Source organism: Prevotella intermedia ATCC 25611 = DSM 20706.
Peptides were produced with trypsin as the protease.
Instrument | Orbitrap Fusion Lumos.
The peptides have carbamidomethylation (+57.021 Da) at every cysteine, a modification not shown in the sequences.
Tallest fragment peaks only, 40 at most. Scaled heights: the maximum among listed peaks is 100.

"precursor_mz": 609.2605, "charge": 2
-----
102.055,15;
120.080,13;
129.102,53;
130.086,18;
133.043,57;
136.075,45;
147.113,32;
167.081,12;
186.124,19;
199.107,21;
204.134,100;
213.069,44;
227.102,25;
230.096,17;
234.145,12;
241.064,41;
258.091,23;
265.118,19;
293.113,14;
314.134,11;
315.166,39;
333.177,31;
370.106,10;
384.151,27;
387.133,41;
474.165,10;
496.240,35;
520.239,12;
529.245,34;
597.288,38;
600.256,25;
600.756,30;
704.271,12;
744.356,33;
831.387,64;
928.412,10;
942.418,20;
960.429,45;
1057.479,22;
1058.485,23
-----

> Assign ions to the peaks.
147.113  y1 +K
204.134  y2 +G
333.177  y3 +E
496.240  y4 +Y
597.288  y5 +T
744.356  y6 +F
831.387  y7 +S
960.429  y8 +E
1057.479  y9 +P
529.245  y9++
258.091  b2 +CP
387.133  b3 +E
474.165  b4 +S
129.102  y1-H2O
130.086  y1-NH3
186.124  y2-H2O
315.166  y3-H2O
942.418  y8-H2O
520.239  y9-H2O++
704.271  b6-H2O
133.043  a1
230.096  a2
600.256  p-H2O++
199.107  internal-PE-CO
227.102  internal-PE
265.118  internal-TY
293.113  internal-YE
314.134  internal-PES
102.055  immonium E
120.080  immonium F
136.075  immonium Y
600.756  p-H2O++ 13C
1058.485  y9 13C

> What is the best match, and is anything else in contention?
- CPESFTYEGK, 99%

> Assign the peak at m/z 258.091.
At m/z 258.091 the ion is b2, which denotes the first 2 residues (CP), charge 1+.